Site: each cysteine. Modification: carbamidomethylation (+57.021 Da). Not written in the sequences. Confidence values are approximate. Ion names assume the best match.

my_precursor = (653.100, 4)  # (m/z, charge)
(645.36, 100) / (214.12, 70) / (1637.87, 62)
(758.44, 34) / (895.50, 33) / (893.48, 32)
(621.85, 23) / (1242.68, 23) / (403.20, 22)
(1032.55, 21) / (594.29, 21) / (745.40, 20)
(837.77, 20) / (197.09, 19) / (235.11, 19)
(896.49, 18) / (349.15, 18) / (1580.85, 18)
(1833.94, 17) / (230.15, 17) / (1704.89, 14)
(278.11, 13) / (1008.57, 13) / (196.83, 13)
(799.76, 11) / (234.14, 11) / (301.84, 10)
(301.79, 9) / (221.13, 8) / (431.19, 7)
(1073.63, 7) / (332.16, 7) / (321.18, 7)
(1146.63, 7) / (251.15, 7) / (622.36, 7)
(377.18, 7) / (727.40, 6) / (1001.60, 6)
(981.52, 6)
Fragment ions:
| m/z | ion |
|---|---|
| 234.14 | y2 |
| 321.18 | y3 |
| 645.36 | y7 |
| 758.44 | y8 |
| 895.50 | y9 |
| 1008.57 | y10 |
| 1242.68 | y12 |
| 621.85 | y12++ |
| 1704.89 | y16 |
| 1833.94 | y17 |
| 981.52 | y18++ |
| 214.12 | b2 |
| 377.18 | b3 |
| 197.09 | b2-NH3 |
| 431.19 | b4-NH3 |
| 230.15 | TK internal |
| 251.15 | HI internal |
| 278.11 | NY internal |
| 349.15 | NYA internal |
Proposed peptides:
1. VNYAVTKEDSIFPHIHLPGGISSK, 99%
Mods: none; Monoisotopic mass: 2608.3649 Da; Cleavages seen: 12 of 23; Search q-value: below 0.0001; Protein: DNA ligase (SMACR_00082, A0A8S8ZKB7); Protein positions: 749-772; Precursor neutral mass: 2608.371 Da; Stretches of unproven order: V1-N2, A4-T6, D9-F12, P13-H14, P18-I21, S23-K24

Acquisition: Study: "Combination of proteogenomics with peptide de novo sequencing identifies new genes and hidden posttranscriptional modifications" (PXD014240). The sample derives from Sordaria macrospora. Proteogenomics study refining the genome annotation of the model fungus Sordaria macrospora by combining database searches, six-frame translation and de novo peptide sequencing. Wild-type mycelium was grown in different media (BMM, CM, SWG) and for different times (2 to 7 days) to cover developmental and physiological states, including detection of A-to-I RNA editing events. Conditions of this sample: strain: R19027 (wild type); genotype: wild type; genome: PRJNA391581; material: mycelium; time: 7 days; medium: BMM liquid medium; method: trypsin digestion, pH 8. Protein cleavage by trypsin.